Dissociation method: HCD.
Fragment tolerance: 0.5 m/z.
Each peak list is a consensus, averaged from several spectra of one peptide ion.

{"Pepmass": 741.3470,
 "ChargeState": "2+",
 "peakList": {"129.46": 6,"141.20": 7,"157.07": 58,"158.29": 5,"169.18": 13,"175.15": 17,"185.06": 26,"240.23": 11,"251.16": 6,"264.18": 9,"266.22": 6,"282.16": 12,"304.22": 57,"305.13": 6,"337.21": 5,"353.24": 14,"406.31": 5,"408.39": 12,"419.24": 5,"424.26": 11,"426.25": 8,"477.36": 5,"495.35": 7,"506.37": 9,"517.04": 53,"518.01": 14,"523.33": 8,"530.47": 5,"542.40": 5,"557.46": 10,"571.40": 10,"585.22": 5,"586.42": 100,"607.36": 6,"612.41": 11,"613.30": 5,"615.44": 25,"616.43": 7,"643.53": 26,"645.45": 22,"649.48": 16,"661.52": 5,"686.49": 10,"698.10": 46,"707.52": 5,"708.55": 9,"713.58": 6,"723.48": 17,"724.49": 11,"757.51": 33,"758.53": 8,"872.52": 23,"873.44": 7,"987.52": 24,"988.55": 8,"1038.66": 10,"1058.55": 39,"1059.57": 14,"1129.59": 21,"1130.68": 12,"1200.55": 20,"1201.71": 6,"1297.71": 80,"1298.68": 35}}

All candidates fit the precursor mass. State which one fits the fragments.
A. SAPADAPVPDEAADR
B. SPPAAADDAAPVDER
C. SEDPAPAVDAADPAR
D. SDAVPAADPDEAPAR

Answer: B
Number of matched b and y ions: 4 for A, 20 for B, 2 for C and 4 for D.

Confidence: confident
Peak identities:
  157.07 a2
  175.15 y1
  185.06 b2
  264.18 b3-H2O
  282.16 b3
  304.22 y2
  353.24 b4
  406.31 b5-H2O
  419.24 y3
  424.26 b5
  477.36 b6-H2O
  495.35 b6
  615.44 y5
  616.43 y5 13C
  649.48 y13^2
  686.49 y6
  698.10 y14^2
  757.51 y7
  758.53 y7 13C
  872.52 y8
  873.44 y8 13C
  987.52 y9
  988.55 y9 13C
  1058.55 y10
  1059.57 y10 13C
  1129.59 y11
  1130.68 y11 13C
  1200.55 y12
  1201.71 y12 13C
  1297.71 y13
  1298.68 y13 13C